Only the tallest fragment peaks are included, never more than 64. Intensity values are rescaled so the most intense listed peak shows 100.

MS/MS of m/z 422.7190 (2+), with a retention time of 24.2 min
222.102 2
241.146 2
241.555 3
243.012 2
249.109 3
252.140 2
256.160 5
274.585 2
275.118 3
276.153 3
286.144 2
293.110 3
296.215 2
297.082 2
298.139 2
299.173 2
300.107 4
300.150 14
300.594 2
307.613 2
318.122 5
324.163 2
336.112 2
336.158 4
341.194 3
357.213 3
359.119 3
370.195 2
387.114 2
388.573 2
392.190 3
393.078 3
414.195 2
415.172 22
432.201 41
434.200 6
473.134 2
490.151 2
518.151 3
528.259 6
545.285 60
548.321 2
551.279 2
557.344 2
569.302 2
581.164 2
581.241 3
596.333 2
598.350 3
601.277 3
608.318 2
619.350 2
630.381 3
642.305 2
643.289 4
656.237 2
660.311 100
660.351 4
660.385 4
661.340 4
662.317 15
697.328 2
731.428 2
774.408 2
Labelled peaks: 660.311 [y(5)] | 545.285 [y(4)] | 432.201 [y(3)] | 415.172 [y(3)-NH3] | 300.150 [b(3)] | 528.259 [y(4)-NH3] | 318.122 [y(2)-NH3] | 643.289 [y(5)-NH3] | 414.195 [y(3)-H2O] | 642.305 [y(5)-H2O]
Best candidate: AIDLPC[+57.0215]R
Confidence: fairly high
Other contenders: none
PTMs: carbamidomethylation on C6; Chemical formula: C35H61N11O11S; Theoretical neutral mass: 843.4273 Da; Backbone bonds with an ion: 3 of 6; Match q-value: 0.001; Protein match: Response regulator PleD (pleD, B8GZM2); Location: 360-366; Taxon: Caulobacter vibrioides; Precursor neutral mass: 843.423 Da

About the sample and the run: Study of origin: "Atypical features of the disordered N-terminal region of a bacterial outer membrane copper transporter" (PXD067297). The specimen is from Caulobacter vibrioides NA1000. Conditions of this sample: strain: NA1000; medium: PYE. Protein cleavage by trypsin. MS used: timsTOF Pro.